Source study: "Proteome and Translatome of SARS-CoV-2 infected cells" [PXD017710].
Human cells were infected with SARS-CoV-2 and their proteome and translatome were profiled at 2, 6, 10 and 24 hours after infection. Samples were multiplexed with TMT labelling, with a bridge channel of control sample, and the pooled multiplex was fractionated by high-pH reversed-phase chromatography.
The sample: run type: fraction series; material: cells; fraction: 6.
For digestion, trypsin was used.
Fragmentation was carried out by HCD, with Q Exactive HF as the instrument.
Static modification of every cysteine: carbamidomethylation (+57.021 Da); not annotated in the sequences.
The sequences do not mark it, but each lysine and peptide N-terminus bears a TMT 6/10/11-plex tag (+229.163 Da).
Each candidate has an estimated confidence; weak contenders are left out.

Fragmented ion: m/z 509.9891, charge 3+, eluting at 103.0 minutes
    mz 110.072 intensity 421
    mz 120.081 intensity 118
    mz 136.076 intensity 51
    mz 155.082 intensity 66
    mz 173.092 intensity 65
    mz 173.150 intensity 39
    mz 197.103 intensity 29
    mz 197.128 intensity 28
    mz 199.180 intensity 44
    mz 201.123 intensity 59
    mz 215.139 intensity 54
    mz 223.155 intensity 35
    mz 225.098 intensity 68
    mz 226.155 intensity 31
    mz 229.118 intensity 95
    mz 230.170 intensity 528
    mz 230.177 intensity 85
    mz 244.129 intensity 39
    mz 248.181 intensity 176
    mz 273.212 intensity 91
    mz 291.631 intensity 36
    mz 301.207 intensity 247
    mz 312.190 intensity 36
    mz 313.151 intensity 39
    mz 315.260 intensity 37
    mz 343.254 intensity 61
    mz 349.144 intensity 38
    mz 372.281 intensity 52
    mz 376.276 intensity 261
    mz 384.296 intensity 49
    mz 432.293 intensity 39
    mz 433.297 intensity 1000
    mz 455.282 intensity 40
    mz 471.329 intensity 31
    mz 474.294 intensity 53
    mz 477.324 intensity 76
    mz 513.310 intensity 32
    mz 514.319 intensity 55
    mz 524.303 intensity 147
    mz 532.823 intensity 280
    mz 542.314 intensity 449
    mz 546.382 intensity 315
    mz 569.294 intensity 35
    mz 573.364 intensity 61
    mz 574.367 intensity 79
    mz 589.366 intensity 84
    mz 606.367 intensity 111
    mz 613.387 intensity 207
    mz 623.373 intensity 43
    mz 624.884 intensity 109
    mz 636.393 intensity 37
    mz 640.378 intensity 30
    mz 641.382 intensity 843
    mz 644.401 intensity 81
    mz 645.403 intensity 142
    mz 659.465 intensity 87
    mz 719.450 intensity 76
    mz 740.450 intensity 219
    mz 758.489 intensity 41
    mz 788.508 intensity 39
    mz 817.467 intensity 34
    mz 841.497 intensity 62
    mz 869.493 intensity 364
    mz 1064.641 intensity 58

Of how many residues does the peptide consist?
Residue count: 11.

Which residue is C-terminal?
K, lysine.

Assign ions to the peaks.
{"376.276": "y1 +K", "433.297": "y2 +G", "546.382": "y3 +L", "659.465": "y4 +L", "788.508": "y5 +E", "301.207": "b1 +A", "455.282": "b3 +PG", "542.314": "b4 +S", "641.382": "b5 +V", "740.450": "b6 +V", "869.493": "b7 +E", "524.303": "b4-H2O", "623.373": "b5-H2O", "273.212": "a1", "514.319": "a4", "613.387": "a5", "841.497": "a7", "155.082": "int PG", "201.123": "int VE-CO", "229.118": "int VE", "244.129": "int GSV", "569.294": "int PGSVVE", "230.170": "cleaved tag"}

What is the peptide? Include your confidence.
1) APGSVVELLGK [0.99]

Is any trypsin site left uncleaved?
No missed sites.